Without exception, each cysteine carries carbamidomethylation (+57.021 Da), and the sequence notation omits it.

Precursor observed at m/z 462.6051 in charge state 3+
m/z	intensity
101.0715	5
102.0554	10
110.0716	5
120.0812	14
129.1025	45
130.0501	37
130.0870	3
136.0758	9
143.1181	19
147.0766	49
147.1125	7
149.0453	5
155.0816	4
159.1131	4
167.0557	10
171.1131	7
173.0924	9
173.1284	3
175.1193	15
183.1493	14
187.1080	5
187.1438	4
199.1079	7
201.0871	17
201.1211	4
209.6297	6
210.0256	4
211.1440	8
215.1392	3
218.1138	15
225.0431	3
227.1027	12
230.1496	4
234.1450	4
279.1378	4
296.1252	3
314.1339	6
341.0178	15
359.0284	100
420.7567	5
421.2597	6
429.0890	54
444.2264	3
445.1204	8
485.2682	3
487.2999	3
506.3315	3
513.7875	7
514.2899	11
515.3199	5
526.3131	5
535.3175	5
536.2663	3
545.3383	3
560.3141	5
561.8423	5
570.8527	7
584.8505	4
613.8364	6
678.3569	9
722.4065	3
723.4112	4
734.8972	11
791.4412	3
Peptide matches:
1. KTVSVKLPESVAQ [probable]
Precursor mass error: +0.6 ppm; Matched intensity: 24%; Cleavages seen: 5 of 12; Source protein: Phosphoribulokinase (PRK, D8LBI0); Position in protein: 423-435; Taxon: Ectocarpus siliculosus; Measured neutral mass: 1384.793 Da; Stretches of unproven order: K1-T2, V3-V5, K6-S10
Matched peaks:
101.0715	5	imm. Q
102.0554	10	imm. E
110.0716	5	n/a
120.0812	14	n/a
129.1025	45	n/a
130.0501	37	y1-NH3
130.0870	3	n/a
136.0758	9	n/a
143.1181	19	n/a
147.0766	49	y1
147.1125	7	n/a
149.0453	5	n/a
155.0816	4	n/a
159.1131	4	n/a
167.0557	10	n/a
171.1131	7	n/a
173.0924	9	n/a
173.1284	3	n/a
175.1193	15	n/a
183.1493	14	n/a
187.1080	5	n/a
187.1438	4	n/a
199.1079	7	n/a
201.0871	17	y2-NH3
201.1211	4	n/a
209.6297	6	n/a
210.0256	4	n/a
211.1440	8	n/a
215.1392	3	n/a
218.1138	15	y2
225.0431	3	n/a
227.1027	12	n/a
230.1496	4	b2
234.1450	4	n/a
279.1378	4	n/a
296.1252	3	internal PES-H2O
314.1339	6	internal PES
341.0178	15	n/a
359.0284	100	n/a
420.7567	5	n/a
421.2597	6	n/a
429.0890	54	n/a
444.2264	3	n/a
445.1204	8	n/a
485.2682	3	n/a
487.2999	3	n/a
506.3315	3	n/a
513.7875	7	n/a
514.2899	11	n/a
515.3199	5	b5
526.3131	5	b10-H2O 2+
535.3175	5	b10 2+
536.2663	3	n/a
545.3383	3	n/a
560.3141	5	n/a
561.8423	5	n/a
570.8527	7	n/a
584.8505	4	b11 2+
613.8364	6	n/a
678.3569	9	n/a
722.4065	3	n/a
723.4112	4	n/a
734.8972	11	n/a
791.4412	3	n/a

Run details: The sample is from Ectocarpus siliculosus. Recorded for this sample: strain: Ec32; material: histones from isolated nuclei; extract: acid-extracted histones, SDS-PAGE gel band, protease digest. The peptides result from digestion with trypsin. Mass spectrometer: Q Exactive HF-X. Fragmentation method: HCD.